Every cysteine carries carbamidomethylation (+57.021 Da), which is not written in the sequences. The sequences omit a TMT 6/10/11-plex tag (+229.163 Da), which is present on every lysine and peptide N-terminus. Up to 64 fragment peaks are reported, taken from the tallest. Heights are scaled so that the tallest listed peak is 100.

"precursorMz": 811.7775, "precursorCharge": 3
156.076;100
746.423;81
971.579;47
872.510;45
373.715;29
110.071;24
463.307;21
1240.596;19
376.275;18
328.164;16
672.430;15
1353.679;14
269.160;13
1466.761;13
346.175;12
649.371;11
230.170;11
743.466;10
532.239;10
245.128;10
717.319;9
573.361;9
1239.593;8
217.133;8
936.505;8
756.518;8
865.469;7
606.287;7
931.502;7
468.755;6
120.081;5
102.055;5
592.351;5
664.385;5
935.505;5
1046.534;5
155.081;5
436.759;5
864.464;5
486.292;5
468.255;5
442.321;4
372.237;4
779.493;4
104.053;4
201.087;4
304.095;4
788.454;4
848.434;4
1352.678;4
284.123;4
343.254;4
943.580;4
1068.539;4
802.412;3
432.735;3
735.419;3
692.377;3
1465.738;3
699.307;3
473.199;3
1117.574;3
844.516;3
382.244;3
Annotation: imm. E (102.06), imm. M (104.05), imm. F (120.08), internal-PG (155.08), internal-AE (201.09), internal-PF-CO (217.13), cleaved tag (230.17), internal-PF (245.13), internal-PGE (284.12), internal-PFT-H2O (328.16), b1 (343.25), internal-PFT (346.18), y5²⁺ (373.72), y1 (376.28), b2 (442.32), y2 (463.31), internal-PFTAD (532.24), b3 (573.36), y3 (592.35), y4 (649.37), b4 (672.43), b5 (743.47), y5 (746.42), a6 (844.52), b6 (872.51), y7 (931.50), a7 (943.58), b7 (971.58), y8 (1046.53), y9 (1117.57)
Ranked matches:
1. LVMVAEVPFTADGQPGESK (prob. 99%)
Modified residues: only the fixed ones
Elemental formula: C103[13C]8H179N23[15N]2O33S
Calculated monoisotopic mass: 2432.3027 Da
Explained intensity: 56%
Bond coverage: 15 of 18
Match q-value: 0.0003
Protein match: Ribonuclease R (rnr, A0ABX6N9Z5)
Protein positions: 348-366
Precursor neutral mass: 2432.311 Da

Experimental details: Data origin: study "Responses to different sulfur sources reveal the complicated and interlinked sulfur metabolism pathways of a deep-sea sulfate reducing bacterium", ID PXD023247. Organism(s): Oceanidesulfovibrio marinus. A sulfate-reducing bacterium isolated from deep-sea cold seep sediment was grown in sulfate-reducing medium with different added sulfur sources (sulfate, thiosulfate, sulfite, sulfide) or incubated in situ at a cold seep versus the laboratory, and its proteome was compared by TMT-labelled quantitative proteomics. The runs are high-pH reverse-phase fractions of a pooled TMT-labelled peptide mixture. Recorded for this sample: run type: fraction series; strain: CS1; material: cells. Protease for the digest: trypsin. Note that the data were acquired on Q Exactive Plus with HCD fragmentation.